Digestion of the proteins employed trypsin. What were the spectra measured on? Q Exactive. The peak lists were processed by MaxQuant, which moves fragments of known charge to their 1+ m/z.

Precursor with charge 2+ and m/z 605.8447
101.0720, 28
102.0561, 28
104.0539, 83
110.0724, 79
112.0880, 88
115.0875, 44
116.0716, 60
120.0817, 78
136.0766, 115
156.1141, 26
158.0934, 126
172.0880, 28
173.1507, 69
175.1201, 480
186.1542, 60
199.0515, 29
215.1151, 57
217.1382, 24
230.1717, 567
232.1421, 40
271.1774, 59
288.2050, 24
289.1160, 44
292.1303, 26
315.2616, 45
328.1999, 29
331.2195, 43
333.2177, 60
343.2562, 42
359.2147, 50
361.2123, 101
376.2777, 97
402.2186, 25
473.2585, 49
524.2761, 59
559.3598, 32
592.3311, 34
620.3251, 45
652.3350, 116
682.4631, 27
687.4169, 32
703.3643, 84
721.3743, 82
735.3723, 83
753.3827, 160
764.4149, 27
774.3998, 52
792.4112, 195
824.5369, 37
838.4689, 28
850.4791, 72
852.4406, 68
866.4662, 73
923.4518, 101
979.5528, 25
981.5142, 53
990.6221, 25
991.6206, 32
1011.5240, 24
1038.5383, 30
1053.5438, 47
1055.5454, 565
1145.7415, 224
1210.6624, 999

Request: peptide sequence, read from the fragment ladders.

The precursor at m/z 605.8447 with charge 2+ has a neutral mass of 1209.675 Da.

With water plus a proton (19.018) as the starting point, the y ladder from the C-terminus reads:
y1 175.1201: +156.1023 = R
y2 232.1421: +57.0220 = G
y(n) 559.3598: +327.2177 = a stretch that the mass alone does not identify
y(n) 687.4169: +128.0571 = Q
y(n) 850.4791: +163.0622 = Y
Going from the last y ion to the whole peptide (MH+): 360.20 = M with the terminal +229.16

We read the b series from the N-terminus, starting from a proton (1.007):
b1 361.2123: +360.2050 = M with the terminal +229.16
b2 524.2761: +163.0638 = Y
b3 652.3350: +128.0589 = Q
b4 753.3827: +101.0477 = T
b5 866.4662: +113.0835 = L/I
b6 979.5528: +113.0866 = L/I
Beyond the last b ion, up to the whole peptide (MH+, less water): 213.12 = a gap consistent with G + R, or N + V

With a calculated mass of 1209.674 Da, [TMT6plex]-MYQTLLGR is the matched peptide. These steps cannot tell L from I.

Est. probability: 99%
Peak annotations:
Q immonium 101.0720
M immonium 104.0539
R-NH3 immonium 112.0880
Y immonium 136.0766
y1-NH3 158.0934
y1 175.1201
y2-NH3 215.1151
cleaved tag 230.1717
y2 232.1421
y5-H2O²⁺ 271.1774
y3-NH3 328.1999
a1 333.2177
b1 361.2123
b2 524.2761
y5 559.3598
b3 652.3350
y6 687.4169
b4-H2O 735.3723
b4 753.3827
a5 838.4689
y7 850.4791
b5 866.4662
b6 979.5528